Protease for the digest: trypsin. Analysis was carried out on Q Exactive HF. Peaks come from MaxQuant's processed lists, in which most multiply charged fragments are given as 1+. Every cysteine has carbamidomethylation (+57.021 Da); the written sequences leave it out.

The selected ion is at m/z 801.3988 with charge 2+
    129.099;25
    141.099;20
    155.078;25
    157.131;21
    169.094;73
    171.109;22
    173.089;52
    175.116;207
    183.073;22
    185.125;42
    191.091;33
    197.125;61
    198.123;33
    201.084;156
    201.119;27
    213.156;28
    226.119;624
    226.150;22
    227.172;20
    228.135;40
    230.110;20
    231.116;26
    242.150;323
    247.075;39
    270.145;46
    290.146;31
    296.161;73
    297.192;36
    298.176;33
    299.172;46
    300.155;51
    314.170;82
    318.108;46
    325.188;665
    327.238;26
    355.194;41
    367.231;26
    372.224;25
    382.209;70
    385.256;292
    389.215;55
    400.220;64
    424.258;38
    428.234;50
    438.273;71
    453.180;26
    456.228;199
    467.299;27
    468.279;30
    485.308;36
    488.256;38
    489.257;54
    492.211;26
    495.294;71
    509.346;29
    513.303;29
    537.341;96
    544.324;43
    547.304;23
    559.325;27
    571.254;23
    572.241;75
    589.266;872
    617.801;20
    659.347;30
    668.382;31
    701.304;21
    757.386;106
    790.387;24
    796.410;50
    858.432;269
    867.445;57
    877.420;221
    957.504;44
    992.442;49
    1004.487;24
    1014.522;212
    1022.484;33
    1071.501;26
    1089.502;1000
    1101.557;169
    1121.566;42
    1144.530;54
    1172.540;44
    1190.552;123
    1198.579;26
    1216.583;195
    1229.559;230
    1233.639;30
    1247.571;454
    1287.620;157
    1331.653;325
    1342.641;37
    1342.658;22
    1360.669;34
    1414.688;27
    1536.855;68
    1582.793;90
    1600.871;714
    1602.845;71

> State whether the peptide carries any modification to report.
Modifications to report: none.

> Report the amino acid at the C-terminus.
Arginine (R)

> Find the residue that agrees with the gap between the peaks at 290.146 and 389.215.
Gap: 99.069 | Match: valine (V) | Residue mass: 99.068

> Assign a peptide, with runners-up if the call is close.
  GALLGTPDSCAAVVDR, secure, 99%

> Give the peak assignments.
y2 (290.146) | y3 (389.215) | y5 (559.325) | y7 (790.387) | y8 (877.420) | y9 (992.442) | y10 (1089.502) | y11 (1190.552) | y12 (1247.571) | b3 (242.150) | b6 (513.303) | y10-H2O (1071.501) | y11-H2O (1172.540) | y12-H2O (1229.559) | y13-H2O (1342.641) | b6-H2O (495.294) | a6 (485.308) | internal-VVD (314.170)

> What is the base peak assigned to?
m/z 1089.502 is identified as y10, representing the last 10 residues (PDSCAAVVDR), charge 1+.

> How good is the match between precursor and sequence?
Against the calculated m/z of 801.4012, the error is -3.0 ppm.

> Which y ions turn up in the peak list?
y2, y3, y5, y7, y8, y9, y10, y11 and y12.